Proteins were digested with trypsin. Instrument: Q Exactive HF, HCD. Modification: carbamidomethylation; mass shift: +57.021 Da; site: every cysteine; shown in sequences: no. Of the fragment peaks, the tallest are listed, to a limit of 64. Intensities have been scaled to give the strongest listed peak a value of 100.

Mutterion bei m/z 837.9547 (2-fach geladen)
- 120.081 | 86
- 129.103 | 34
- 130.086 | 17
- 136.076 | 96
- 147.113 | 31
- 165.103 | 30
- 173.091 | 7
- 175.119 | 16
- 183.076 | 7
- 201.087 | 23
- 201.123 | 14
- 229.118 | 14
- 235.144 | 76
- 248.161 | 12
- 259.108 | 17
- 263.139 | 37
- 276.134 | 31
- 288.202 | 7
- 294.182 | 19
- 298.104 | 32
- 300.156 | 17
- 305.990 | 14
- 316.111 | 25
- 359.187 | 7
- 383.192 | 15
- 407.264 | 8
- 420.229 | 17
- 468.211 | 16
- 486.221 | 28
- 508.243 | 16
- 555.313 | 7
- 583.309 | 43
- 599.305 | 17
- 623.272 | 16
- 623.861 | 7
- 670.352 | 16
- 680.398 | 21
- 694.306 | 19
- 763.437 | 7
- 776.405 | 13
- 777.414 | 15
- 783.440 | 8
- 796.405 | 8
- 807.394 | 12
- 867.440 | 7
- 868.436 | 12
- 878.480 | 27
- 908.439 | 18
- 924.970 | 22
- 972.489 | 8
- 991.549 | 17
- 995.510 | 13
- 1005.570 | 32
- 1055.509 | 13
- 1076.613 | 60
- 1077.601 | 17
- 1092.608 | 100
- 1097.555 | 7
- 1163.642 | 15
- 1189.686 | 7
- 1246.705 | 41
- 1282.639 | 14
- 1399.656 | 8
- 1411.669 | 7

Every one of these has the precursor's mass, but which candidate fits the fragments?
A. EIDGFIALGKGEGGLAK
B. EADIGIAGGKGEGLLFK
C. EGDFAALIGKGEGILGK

Candidate B. Matched b and y ions stand at 1 for A, 15 for B and 1 for C.

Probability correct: 0.99
Fragment matches: immonium F = 120.08, y1-H2O+ = 129.10, y1-NH3+ = 130.09, y1+ = 147.11, a2+ = 173.09, b2-H2O+ = 183.08, b2+ = 201.09, y2+ = 294.18, b3-H2O+ = 298.10, int ADI = 300.16, b3+ = 316.11, y3+ = 407.26, b5-H2O+ = 468.21, b5+ = 486.22, b6+ = 599.31, y13++ = 623.86, b7+ = 670.35, y14++ = 680.40, y7+ = 763.44, y10+ = 1005.57, y11+ = 1076.61, y12+ = 1189.69, y13+ = 1246.71